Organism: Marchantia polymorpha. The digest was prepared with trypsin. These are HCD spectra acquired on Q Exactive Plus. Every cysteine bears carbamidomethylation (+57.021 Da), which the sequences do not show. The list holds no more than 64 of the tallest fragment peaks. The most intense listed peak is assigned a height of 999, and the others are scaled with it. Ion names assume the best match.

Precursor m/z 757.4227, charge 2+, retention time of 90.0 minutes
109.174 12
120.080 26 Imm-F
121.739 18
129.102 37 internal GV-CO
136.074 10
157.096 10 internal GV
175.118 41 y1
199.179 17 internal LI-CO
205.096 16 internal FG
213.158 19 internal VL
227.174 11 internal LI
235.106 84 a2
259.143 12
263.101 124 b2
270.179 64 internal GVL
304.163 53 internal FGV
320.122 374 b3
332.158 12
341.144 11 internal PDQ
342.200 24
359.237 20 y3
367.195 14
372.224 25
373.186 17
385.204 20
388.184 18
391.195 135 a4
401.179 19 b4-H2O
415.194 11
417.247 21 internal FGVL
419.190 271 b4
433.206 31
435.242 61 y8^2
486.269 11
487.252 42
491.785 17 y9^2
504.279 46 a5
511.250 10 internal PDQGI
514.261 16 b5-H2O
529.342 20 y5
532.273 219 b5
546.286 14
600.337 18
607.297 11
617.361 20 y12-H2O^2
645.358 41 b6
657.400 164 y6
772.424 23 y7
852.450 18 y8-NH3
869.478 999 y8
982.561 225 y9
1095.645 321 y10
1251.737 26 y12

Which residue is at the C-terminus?
R, that is, arginine.

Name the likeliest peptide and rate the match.
DFGVLIPDQGIALR
Reliability: very high, 99%

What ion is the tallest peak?
It is y8 at m/z 869.478: the last 8 residues (PDQGIALR), charge 1+.

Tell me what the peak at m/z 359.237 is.
m/z 359.237 is labelled y3, which refers to the last 3 residues (ALR), charge 1+.

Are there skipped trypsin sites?
None were missed.

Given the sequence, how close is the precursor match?
Theoretical m/z = 757.4223, thus error = +0.5 ppm.